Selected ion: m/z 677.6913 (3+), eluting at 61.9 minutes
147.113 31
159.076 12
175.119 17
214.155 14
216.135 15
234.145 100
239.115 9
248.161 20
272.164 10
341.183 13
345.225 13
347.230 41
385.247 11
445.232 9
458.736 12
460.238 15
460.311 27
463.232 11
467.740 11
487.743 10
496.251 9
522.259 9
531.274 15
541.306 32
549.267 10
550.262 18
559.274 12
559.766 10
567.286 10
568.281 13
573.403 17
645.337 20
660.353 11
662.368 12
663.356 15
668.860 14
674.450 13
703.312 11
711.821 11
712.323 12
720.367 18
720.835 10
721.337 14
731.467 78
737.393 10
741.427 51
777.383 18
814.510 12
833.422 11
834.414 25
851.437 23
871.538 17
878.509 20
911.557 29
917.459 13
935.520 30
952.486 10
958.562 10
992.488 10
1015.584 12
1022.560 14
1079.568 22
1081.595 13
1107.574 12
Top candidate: QLTHSLGGGTGSGM[Oxidation]GTLLISK
Confidence in the match: 0.50
Competing matches: QLTHSLGGGTGSGM[Oxidation]GTLLLSK (confidence 0.50)
The sequence fits with Ile and with Leu.
Precursor neutral mass: 2030.052 Da
Marked peaks for the leading candidate: 234.145 y2 | 731.467 y7 | 347.230 y3 | 147.113 y1 | 935.520 y9 | 460.311 y4 | 834.414 b9-NH3 | 851.437 b9 | 1079.568 y11 | 878.509 y8 | 777.383 b8-NH3 | 720.367 b7-NH3 | 550.262 b5-NH3 | 573.403 y5 | 663.356 b6-NH3 | 216.135 y2-H2O | 214.155 a2 | 1022.560 y10 | 721.337 b16-NH3++ | 568.281 b13-H2O++ | 674.450 y6 | 1015.584 y11-CH4SO | 159.076 internal GT | 662.368 b6-H2O | 385.247 internal GTLL | 833.422 b9-H2O | 463.232 b4-NH3 | 467.740 b10-H2O++ | 737.393 b7 | 567.286 b5 | 992.488 b11-NH3 | 720.835 b16-H2O++ | 958.562 y10-CH4SO | 952.486 b10 | 239.115 internal TH | 496.251 b11-H2O++

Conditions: The biological source of the sample is Homo sapiens. Conditions of this sample: material: cells; extract: anti-Flag immunoprecipitation. Digestion of the proteins employed trypsin. MS/MS on Q Exactive HF, fragmentation by HCD.